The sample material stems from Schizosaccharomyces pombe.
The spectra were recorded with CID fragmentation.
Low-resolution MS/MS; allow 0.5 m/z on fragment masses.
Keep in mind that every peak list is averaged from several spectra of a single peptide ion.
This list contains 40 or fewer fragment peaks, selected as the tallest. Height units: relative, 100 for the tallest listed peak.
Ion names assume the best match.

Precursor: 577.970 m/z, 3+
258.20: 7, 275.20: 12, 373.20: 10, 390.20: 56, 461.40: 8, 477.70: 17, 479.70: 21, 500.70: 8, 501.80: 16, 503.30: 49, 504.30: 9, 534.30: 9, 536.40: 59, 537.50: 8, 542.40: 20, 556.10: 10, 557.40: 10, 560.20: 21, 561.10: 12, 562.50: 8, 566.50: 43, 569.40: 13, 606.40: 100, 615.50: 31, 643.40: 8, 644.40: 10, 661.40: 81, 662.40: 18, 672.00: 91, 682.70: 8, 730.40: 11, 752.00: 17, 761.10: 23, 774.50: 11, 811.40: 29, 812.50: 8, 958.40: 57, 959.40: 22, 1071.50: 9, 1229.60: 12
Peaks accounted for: 258.20 = y2-NH3+; 275.20 = y2+; 373.20 = y3-NH3+; 390.20 = y3+; 461.40 = y8++; 479.70 = b8++; 503.30 = y4+; 504.30 = y4+ isotope; 536.40 = b9++; 557.40 = y5-NH3+; 569.40 = b5+; 606.40 = b11-H2O++; 615.50 = b11++; 643.40 = y6-H2O+; 644.40 = y6-NH3+; 661.40 = y6+; 662.40 = y6+ isotope; 672.00 = b12++; 752.00 = y13-H2O++; 761.10 = y13++; 774.50 = y7+; 811.40 = b7+; 812.50 = b7+ isotope; 958.40 = b8+; 959.40 = b8+ isotope; 1071.50 = b9+; 1229.60 = b11+
Hits: {"NPPPYIEFLSALDQK": 0.99}
Formula: C81H122N18O24
Backbone bonds with an ion: 8 of 14
From protein: Eukaryotic translation initiation factor 3 subunit C (nip1, O14164)
Protein's organism: Schizosaccharomyces pombe
Order not shown by the fragments: N1-P2, P3-Y5, I6-E7, S10-A11, Q14-K15